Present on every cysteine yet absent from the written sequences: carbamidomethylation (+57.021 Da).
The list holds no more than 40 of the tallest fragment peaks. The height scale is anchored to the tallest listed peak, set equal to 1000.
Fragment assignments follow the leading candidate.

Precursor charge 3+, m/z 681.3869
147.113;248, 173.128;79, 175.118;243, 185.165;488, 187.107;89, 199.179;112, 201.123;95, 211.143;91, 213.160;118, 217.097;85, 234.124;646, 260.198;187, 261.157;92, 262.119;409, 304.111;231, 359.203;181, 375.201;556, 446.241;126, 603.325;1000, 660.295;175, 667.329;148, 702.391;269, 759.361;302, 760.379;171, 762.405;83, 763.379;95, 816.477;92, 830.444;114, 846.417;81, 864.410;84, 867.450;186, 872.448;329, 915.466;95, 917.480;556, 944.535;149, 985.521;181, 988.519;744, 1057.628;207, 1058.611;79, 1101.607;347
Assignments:
147.113,y1
260.198,y2
816.477,y7
944.535,y8
1057.628,y9
359.203,b3
660.295,b6
759.361,b7
872.448,b8
985.521,b9
Interpretation: RTTGDEVLIIQDKLEAIK
Reliability: firm, 99%
Formula: C89H156N24O30; Theoretical neutral mass: 2041.1419 Da; Matched intensity: 21%; Cleavages seen: 9 of 17; Protein: Dystonin (DST, A0AAA9SCC2); Species: Bos taurus; Neutral mass: 2041.139 Da; Residues whose order the peaks leave open: R1-T3, G4-E6, D12-A16
Probably mixed in: NFLASQVPFPSR, charge 2, m/z 681.86; its peaks: y1 175.118, b2 262.119, b3 375.201, b4 446.241, y5 603.325, y6 702.391, y8 917.480, y9 988.519, y10 1101.607

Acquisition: This sample is of Bos taurus origin. The study asks how an enhanced plane of nutrition in early life affects the anterior pituitary proteome of heifer calves. Calves were fed a high or moderate plane of nutrition from 3 to 21 weeks of age. Anterior pituitary tissue was then harvested for label-free proteomics. Sample conditions: material: anterior pituitary; time: 21 weeks of age. Enzyme used for proteolysis: trypsin. Spectra were acquired by HCD fragmentation; the instrument was Q Exactive HF.